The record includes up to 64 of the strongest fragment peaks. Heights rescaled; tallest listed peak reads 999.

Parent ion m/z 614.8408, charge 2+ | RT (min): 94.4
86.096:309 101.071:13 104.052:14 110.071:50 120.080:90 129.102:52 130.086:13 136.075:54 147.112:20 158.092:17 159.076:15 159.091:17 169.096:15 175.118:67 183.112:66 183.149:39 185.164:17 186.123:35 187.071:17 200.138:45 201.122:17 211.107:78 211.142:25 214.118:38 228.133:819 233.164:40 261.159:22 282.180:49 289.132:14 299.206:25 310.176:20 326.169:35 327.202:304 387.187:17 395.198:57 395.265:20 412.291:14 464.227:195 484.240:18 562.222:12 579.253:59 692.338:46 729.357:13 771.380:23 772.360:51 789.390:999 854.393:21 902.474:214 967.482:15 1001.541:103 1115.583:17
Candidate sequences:
- LNVLPLDSAMR 99%
Elemental formula: C53H93N15O16S | Calculated monoisotopic mass: 1227.6645 Da | Error: +2.0 ppm | Cleavages seen: 8 of 10 | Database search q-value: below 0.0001 | From protein: Transmembrane protein 143 (MEDL_32206, A0A8S3SL11) | Observed mass: 1227.667 Da
Annotation:
86.096 309 immonium L/I
101.071 13 ?
104.052 14 immonium M
110.071 50 ?
120.080 90 ?
129.102 52 ?
130.086 13 ?
136.075 54 ?
147.112 20 ?
158.092 17 y1-NH3
159.076 15 internal SA
159.091 17 ?
169.096 15 ?
175.118 67 y1
183.112 66 ?
183.149 39 internal LP-CO
185.164 17 ?
186.123 35 internal NV-CO
187.071 17 ?
200.138 45 a2
201.122 17 ?
211.107 78 b2-NH3
211.142 25 internal LP
214.118 38 internal NV
228.133 819 b2
233.164 40 ?
261.159 22 ?
282.180 49 ?
289.132 14 y2-NH3
299.206 25 a3
310.176 20 b3-NH3
326.169 35 internal PLD
327.202 304 b3
387.187 17 internal LDSA
395.198 57 y7++
395.265 20 ?
412.291 14 ?
464.227 195 y4
484.240 18 internal PLDSA
562.222 12 y5-NH3
579.253 59 y5
692.338 46 y6
729.357 13 ?
771.380 23 y7-H2O
772.360 51 y7-NH3
789.390 999 y7
854.393 21 ?
902.474 214 y8
967.482 15 ?
1001.541 103 y9
1115.583 17 y10

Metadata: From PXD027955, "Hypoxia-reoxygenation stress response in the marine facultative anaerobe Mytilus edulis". The material is from Mytilus edulis. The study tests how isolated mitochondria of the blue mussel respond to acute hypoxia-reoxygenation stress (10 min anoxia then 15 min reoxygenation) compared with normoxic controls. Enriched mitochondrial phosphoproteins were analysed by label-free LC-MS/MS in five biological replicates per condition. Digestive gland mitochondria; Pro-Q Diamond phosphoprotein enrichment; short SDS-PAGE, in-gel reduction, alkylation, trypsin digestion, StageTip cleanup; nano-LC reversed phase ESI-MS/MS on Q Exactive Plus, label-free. Experimental condition: material: digestive gland mitochondria; extract: phosphoprotein enrichment; treatment: hypoxia-reoxygenation (10 min anoxia, 15 min reoxygenation). Cleaved with trypsin.